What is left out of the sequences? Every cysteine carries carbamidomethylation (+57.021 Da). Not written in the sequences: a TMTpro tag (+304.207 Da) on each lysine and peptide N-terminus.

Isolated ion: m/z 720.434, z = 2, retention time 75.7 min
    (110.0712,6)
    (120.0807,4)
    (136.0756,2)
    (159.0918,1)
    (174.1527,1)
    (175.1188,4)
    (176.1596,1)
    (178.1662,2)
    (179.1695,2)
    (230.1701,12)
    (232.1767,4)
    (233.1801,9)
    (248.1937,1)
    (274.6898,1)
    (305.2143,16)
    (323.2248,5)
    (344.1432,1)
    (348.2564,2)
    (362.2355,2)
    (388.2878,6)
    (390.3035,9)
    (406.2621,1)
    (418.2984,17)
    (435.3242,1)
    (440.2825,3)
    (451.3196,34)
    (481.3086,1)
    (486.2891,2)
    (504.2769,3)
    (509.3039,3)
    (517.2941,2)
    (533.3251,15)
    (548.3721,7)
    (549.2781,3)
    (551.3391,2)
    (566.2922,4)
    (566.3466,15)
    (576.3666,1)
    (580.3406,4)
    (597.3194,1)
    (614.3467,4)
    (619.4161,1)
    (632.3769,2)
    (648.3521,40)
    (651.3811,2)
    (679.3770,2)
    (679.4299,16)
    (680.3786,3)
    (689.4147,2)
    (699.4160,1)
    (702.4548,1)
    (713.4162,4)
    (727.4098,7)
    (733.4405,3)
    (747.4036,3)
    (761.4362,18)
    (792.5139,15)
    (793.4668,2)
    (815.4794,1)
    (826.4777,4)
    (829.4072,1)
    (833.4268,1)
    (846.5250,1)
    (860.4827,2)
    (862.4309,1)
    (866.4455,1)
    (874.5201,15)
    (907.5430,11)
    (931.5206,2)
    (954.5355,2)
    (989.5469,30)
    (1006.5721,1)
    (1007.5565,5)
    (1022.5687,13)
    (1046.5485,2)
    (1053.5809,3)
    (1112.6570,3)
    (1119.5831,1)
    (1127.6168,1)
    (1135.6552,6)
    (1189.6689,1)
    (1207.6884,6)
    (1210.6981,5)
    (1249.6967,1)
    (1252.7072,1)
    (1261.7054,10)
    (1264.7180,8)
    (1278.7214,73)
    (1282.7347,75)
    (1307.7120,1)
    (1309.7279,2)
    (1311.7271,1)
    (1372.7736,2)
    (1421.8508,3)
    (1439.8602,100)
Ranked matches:
  IDDLIDK [high]
  IDDILDK [very low]
The sequence fits with Ile and with Leu.
Modifications: only the fixed ones
Molecular formula: C52[13C]14H112N10[15N]4O20
Calculated monoisotopic mass: 1438.8528 Da
Intensity explained: 50%
Backbone bonds with an ion: 6 of 6
Stretches of unproven order: none
Fragment annotation (top candidate): {"305.2143": "cleaved tag", "344.1432": "DDL internal", "390.3035": "a(1)+", "418.2984": "b(1)+", "451.3196": "y(1)+", "533.3251": "b(2)+", "566.3466": "y(2)+", "648.3521": "b(3)+", "679.4299": "y(3)+", "733.4405": "a(4)+", "761.4362": "b(4)+", "792.5139": "y(4)+", "846.5250": "a(5)+", "874.5201": "b(5)+", "907.5430": "y(5)+", "989.5469": "b(6)+", "1022.5687": "y(6)+", "1439.8602": "precursor+"}

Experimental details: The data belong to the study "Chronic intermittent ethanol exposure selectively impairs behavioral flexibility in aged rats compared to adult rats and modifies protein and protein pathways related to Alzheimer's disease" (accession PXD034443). In terms of species, the sample is from Rattus norvegicus. Conditions of this sample: material: hippocampus; time: aged (70 weeks old at start); tmt mix: ethanol gavage and water gavage rats; fraction: 24. For digestion, trypsin was used. The instrument used was Q Exactive HF.